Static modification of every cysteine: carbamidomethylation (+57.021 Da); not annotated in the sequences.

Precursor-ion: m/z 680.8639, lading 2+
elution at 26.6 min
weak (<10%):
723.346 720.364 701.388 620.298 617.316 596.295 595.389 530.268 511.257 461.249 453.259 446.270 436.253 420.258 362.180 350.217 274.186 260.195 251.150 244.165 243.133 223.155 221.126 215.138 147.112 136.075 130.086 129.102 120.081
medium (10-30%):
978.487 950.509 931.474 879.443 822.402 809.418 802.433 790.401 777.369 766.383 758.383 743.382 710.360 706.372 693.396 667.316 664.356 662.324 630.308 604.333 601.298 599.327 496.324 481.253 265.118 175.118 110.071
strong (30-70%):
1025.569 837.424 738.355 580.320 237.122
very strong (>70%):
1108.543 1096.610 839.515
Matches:
  TYAGEPFVHVLK	99%
Modified residues: none; Calculated mass: 1359.7187 Da; Error: -4.0 ppm; Matched intensity: 44%; Bonds covered: 7 of 11; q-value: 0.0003; Protein match: Probable N-acetyl-gamma-glutamyl-phosphate reductase, chloroplastic (PPAR00522_LOCUS6612, A0A7S0URU5); Position in protein: 297-308; Neutral mass: 1359.713 Da; Order not fixed by the main ion series: T1-Y2, G4-E5, P6-F7, H9-V10
Fragment assignments:
| m/z | ion |
|---|---|
| 110.071 | immonium H |
| 120.081 | immonium F |
| 129.102 | y1-18 |
| 130.086 | y1-17 |
| 136.075 | immonium Y |
| 147.112 | y1 |
| 237.122 | a2 |
| 260.195 | y2 |
| 265.118 | b2 |
| 350.217 | int(HVL) |
| 420.258 | y7(2+) |
| 481.253 | int(PFVH) |
| 496.324 | y4 |
| 580.320 | int(PFVHV) |
| 595.389 | y5 |
| 839.515 | y7 |
| 1025.569 | y9 |
| 1096.610 | y10 |

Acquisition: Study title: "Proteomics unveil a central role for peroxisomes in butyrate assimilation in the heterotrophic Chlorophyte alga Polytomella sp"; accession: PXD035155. Species sampled: Polytomella sp. SAG 198.80. Experimental condition: strain: SAG 198.80; material: cells; medium: HBP medium with butyrate (1 gC/L); time: exponential growth phase. The peptides come from proteins digested with trypsin. Instrument: Q Exactive HF.